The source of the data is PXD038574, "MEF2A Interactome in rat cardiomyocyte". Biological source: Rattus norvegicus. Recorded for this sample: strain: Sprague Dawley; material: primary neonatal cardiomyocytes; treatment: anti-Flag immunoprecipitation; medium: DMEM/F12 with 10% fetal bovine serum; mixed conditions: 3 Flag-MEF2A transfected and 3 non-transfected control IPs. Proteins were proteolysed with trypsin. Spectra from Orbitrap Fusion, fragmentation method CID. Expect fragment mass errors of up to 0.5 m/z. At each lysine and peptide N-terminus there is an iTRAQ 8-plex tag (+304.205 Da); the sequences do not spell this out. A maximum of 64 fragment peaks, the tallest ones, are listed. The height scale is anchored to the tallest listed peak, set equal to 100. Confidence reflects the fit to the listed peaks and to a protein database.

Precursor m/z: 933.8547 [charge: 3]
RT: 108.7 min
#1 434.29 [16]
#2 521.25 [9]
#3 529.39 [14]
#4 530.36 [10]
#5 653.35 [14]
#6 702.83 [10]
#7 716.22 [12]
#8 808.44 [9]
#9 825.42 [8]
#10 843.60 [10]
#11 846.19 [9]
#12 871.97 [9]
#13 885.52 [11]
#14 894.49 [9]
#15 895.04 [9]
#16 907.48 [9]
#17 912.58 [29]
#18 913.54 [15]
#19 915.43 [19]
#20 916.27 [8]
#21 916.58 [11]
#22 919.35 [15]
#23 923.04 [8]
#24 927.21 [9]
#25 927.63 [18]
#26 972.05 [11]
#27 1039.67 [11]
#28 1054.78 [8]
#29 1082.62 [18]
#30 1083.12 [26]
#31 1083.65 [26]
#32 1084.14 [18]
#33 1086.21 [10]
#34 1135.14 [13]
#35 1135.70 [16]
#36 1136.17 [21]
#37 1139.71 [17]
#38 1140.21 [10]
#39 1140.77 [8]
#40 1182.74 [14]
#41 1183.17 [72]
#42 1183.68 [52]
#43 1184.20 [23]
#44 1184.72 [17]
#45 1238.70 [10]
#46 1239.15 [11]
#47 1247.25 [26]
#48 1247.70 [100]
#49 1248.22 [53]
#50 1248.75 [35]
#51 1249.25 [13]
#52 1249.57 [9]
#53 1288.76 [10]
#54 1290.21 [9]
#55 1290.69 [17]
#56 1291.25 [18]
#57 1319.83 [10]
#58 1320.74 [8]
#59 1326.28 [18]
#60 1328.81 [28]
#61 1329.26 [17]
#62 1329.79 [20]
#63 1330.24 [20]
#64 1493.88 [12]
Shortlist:
- ESLSGQAATRPLVATVGLN(deam)VPASVR at M+1, 80%
- ESLSGQ(deam)AATRPLVATVGLNVPASVR at M+1, 5%
Organism: Rattus norvegicus
Assigned peaks under the best match: b1+ (434.29); b2+ (521.25); y5+ (529.39); b10++ (653.35); b13++ (808.44); y16++ (825.42); b14++ (843.60); b15++ (894.49); precursor-H2O+++ (927.63); b17++ (972.05); y21++ (1039.67); y22++ (1083.12); b19++ (1086.21); b20++ (1135.70); y23++ (1139.71); y24++ (1183.17); b10-NH3+ (1288.76); y15+ (1493.88)